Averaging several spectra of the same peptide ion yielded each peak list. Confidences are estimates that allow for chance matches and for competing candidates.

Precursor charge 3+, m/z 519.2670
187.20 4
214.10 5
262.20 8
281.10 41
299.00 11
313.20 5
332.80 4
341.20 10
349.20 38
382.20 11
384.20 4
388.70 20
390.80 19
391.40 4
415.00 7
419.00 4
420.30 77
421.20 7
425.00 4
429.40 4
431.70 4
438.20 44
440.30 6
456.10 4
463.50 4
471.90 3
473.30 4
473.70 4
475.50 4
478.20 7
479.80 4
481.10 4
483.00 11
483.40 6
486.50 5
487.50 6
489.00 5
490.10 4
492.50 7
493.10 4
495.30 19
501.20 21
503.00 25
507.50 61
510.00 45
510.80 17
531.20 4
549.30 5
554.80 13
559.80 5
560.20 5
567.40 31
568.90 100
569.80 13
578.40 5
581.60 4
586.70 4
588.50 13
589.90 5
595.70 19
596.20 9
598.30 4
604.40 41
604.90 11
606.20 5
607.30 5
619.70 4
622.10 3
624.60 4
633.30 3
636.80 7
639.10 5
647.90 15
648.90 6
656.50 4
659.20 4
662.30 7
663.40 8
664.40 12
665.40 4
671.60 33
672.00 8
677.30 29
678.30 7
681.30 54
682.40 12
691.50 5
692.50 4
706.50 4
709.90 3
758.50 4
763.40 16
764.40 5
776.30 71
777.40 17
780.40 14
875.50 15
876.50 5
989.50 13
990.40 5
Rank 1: HPEVDVVVNFASSR (prob. 99%)
Modified residues: none; Share of listed intensity explained: 54%; Taxon: Schizosaccharomyces pombe
Fragment annotation: 262.20 y2; 341.20 y6++; 349.20 y3; 388.70 b7++; 390.80 y7++; 420.30 y4; 421.20 y4 iso1; 438.20 b8++; 440.30 y8++; 495.30 b9++; 549.30 y5-H2O; 567.40 y5; 568.90 b10++; 604.40 b11++; 647.90 b12++; 664.40 y6-NH3; 665.40 y6-NH3 iso1; 677.30 b6; 678.30 b6 iso1; 681.30 y6; 682.40 y6 iso1; 709.90 y13++; 763.40 y7-NH3; 764.40 y7-NH3 iso1; 776.30 b7; 777.40 b7 iso1; 780.40 y7; 875.50 b8; 876.50 b8 iso1; 989.50 b9; 990.40 b9 iso1

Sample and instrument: In terms of species, the sample is from Schizosaccharomyces pombe. The peptide ions were fragmented by CID. Fragment tolerance: 0.5 m/z.